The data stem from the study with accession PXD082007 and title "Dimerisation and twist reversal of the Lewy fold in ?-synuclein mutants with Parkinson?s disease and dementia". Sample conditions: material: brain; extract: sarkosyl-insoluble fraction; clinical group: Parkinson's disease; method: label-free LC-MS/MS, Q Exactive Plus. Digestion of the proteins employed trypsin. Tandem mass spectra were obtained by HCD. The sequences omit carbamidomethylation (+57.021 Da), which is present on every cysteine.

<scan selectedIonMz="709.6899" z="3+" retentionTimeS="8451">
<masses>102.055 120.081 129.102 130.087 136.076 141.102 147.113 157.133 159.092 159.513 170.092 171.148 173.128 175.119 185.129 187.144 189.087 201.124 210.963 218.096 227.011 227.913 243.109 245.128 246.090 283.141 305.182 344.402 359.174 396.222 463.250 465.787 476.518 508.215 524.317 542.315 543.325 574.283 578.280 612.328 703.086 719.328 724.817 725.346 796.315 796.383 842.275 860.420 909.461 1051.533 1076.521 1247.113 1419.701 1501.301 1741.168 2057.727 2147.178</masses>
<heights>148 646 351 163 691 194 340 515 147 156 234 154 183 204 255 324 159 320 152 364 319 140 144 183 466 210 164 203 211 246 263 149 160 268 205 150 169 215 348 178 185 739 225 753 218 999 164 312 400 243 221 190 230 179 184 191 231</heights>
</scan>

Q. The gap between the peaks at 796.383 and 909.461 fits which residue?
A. Here the gap is 113.078, a match for leucine or isoleucine (L/I) with its residue mass of 113.084.

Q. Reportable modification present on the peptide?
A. No modifications to list.

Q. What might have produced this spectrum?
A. NMIPAHDSPLAALAFDASGTK, confident, 99%

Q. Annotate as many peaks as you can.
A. 796.38 y8, 725.35 y7, 120.08 Imm-F, 246.09 b2, 909.46 y9, 218.10 a2, 129.10 y1-H2O, 578.28 y6, 147.11 y1, 508.22 internal PAHDS, 463.25 y5, 1051.53 y11, 1076.52 b10, 574.28 b11(2+), 359.17 b3, 305.18 y3, 130.09 y1-NH3

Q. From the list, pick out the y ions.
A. y1, y3, y5, y6, y7, y8, y9 and y11.

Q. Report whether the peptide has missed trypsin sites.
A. There are none.

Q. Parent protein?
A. WD repeat domain phosphoinositide-interacting protein 2 (WIPI2, Q9Y4P8), residues 196 to 216.

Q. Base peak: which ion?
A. At m/z 796.383 the ion is y8, which denotes the last 8 residues (AFDASGTK), charge 1+.